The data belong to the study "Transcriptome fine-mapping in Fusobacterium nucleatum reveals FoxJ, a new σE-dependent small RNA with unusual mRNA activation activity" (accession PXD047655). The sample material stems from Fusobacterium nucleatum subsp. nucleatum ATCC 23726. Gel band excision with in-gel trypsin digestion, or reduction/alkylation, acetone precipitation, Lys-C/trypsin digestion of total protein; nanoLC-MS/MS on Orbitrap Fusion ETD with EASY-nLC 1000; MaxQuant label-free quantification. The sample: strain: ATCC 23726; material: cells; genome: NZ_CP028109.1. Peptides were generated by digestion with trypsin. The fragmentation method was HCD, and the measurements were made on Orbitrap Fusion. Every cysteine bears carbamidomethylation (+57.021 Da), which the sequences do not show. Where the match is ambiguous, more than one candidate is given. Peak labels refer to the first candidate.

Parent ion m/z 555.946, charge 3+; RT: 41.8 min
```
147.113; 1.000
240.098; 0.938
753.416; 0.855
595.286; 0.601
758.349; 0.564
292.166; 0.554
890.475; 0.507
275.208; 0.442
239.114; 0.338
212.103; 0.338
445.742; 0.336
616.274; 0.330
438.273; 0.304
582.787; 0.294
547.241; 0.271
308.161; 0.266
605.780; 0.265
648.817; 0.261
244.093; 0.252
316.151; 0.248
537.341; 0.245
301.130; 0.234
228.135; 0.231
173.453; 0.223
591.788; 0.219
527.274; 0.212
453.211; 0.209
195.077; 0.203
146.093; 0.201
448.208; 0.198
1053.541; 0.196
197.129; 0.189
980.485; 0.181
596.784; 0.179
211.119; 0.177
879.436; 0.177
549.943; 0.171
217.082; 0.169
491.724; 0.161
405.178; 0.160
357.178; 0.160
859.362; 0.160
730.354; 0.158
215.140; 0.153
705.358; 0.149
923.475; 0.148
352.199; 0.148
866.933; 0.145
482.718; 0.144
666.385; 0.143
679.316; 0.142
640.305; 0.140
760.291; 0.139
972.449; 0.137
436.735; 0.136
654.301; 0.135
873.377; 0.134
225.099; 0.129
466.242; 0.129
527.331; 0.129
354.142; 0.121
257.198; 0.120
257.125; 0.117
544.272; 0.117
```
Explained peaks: 147.113 (y(1)+ +K); 275.208 (y(2)+ +K); 438.273 (y(3)+ +Y); 537.341 (y(4)+ +V); 666.385 (y(5)+ +E); 753.416 (y(6)+ +S); 890.475 (y(7)+ +H); 445.742 (y(7)++); 1053.541 (y(8)+ +Y); 527.274 (y(8)++); 648.817 (y(10)++ +NE); 705.358 (y(11)++ +L); 257.125 (b(2)+ +QQ); 257.198 (y(2)-H2O+); 436.735 (y(7)-H2O++); 582.787 (y(9)-H2O++); 640.305 (y(10)-NH3++); 239.114 (b(2)-H2O+); 240.098 (b(2)-NH3+); 352.199 (b(3)-H2O+); 466.242 (b(4)-H2O+); 595.286 (b(5)-H2O+); 758.349 (b(6)-H2O+); 448.208 (b(7)-H2O++); 491.724 (b(8)-H2O++); 605.780 (b(10)-H2O++); 549.943 (precursor-H2O+++); 217.082 (int. SE); 225.099 (int. HS); 228.135 (int. LN); 244.093 (int. NE); 292.166 (int. YK); 301.130 (int. YH); 316.151 (int. SEV); 354.142 (int. HSE); 357.178 (int. LNE); 453.211 (int. HSEV)
Sequence: QQLNEYHSEVYKK, 99%
Modifications: none | Calculated mass: 1664.8158 Da | Bond coverage: 10 of 12 | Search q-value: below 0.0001 | Organism: Fusobacterium nucleatum | Neutral mass: 1664.816 Da